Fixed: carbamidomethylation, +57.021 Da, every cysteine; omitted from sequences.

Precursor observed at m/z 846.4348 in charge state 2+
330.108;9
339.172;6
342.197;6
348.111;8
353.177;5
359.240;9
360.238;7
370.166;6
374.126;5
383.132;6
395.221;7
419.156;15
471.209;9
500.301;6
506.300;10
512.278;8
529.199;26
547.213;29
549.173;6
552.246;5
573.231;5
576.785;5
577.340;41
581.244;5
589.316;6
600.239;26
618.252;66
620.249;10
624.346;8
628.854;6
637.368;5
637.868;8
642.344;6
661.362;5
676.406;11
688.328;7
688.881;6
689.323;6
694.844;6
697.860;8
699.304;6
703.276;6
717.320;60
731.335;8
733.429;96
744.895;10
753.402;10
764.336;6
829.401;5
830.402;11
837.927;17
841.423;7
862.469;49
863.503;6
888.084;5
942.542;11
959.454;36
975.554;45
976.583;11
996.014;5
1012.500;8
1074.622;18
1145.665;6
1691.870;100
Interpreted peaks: y3+ +GLR[+14.0157] (359.240); y4+ +F (506.300); y5+ +A (577.340); y6+ +V (676.406); y7+ +G (733.429); y8+ +E (862.469); y9+ +L (975.554); y10+ +V (1074.622); y11+ +A (1145.665); y12++ +Q (637.368); y14++ +MT (753.402); b4+ (419.156); b5+ +Q (547.213); b6+ +A (618.252); b7+ +V (717.320); b8+ +L (830.402); b9+ +E (959.454); y12-NH3++ (628.854); y14-NH3++ (744.895); b5-H2O+ (529.199); b6-H2O+ (600.239); b7-H2O+ (699.304); a7+ (689.323); p-NH3++ (837.927); p+ (1691.870); internal VLE (342.197)
Matches:
- ADMTQAVLEGVAFGLR[+14.0157] (good)
Modified residues: methylation on R16
Calculated monoisotopic mass: 1690.8712 Da
Explained intensity: 74%
Bonds covered: 11 of 15
Precursor neutral mass: 1690.855 Da
Residues whose order the peaks leave open: A1-D2, M3-T4, G14-R16

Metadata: The protease here was trypsin.